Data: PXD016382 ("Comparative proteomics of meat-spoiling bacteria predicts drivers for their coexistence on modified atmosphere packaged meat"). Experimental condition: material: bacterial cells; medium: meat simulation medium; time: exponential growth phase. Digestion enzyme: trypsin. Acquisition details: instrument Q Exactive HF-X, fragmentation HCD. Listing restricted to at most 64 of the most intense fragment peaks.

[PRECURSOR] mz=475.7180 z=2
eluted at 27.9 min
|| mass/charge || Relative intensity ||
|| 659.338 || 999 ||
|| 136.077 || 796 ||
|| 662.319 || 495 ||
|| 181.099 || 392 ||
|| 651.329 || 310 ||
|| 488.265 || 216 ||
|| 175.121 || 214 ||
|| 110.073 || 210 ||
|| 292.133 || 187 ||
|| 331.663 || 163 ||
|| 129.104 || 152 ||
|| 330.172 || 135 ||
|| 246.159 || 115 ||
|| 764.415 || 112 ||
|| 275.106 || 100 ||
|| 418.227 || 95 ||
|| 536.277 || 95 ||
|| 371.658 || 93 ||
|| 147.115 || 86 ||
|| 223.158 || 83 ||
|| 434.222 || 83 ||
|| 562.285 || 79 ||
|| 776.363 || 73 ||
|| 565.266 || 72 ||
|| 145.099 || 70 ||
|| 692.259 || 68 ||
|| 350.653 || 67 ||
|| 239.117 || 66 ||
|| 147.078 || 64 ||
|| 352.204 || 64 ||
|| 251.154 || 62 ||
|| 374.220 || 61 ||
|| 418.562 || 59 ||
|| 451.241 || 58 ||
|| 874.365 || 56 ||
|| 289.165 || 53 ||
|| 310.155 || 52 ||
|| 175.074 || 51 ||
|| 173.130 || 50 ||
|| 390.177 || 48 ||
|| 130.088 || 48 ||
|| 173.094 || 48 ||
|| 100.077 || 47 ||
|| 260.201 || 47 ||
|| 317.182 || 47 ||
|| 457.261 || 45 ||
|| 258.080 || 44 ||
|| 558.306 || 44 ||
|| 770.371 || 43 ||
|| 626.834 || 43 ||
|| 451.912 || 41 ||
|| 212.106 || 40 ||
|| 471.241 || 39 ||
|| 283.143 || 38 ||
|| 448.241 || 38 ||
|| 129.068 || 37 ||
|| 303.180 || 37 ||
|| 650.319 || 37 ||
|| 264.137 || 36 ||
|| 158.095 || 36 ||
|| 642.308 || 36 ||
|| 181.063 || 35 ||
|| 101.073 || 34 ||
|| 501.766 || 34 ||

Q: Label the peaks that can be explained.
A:
101.073 → imm. Q
147.078 → a2
158.095 → y1-NH3
175.074 → b2
175.121 → y1
303.180 → y2
331.663 → y5++
434.222 → y3
565.266 → y4
662.319 → y5
776.363 → y6

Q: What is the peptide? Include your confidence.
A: SSNPMMQR - very strong, 99%